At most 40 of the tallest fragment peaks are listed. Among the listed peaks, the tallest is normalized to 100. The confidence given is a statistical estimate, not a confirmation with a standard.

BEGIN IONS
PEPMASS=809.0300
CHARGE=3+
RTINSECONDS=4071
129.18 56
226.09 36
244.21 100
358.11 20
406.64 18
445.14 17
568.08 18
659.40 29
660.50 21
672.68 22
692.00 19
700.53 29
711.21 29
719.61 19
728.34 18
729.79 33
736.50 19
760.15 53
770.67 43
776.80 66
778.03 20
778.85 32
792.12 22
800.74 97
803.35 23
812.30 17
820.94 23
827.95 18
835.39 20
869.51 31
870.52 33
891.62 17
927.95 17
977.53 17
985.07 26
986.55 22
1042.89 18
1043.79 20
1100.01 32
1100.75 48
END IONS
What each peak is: 244.21 [y2+], 445.14 [y4+], 659.40 [y6+], 869.51 [y8+], 800.74 [y14++], 711.21 [b6+], 778.85 [b13++], 129.18 [y1-H2O+], 927.95 [y17-H3PO4++], 1100.01 [y20-H3PO4++], 672.68 [b12-H3PO4++], 729.79 [b13-H3PO4++], 891.62 [b16-H3PO4++], 226.09 [y2-H2O+ or b2-NH3+], 358.11 [b3+ or y3+], 1042.89 [y19-H3PO4++ or b19-H3PO4++], 776.80 [p-H3PO4+++], 803.35 [p-H2O+++]
Suggested sequence: KNDDS(+79.97)ADERESDNPILTSNPK (90%); alternatively KNDDSADERES(+79.97)DNPILTSNPK (5%)
The site of the modification is ambiguous.
Formula: C94H154N29O44P
Theoretical neutral mass: 2424.0442 Da
Error: +9.9 ppm
Share of listed intensity explained: 55%
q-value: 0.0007
Neutral mass: 2424.068 Da

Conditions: The material is from Saccharomyces cerevisiae. Digest: trypsin. The peptides were measured on Orbitrap Fusion Lumos. Fragments were measured at unit resolution, so match them within 0.5 m/z.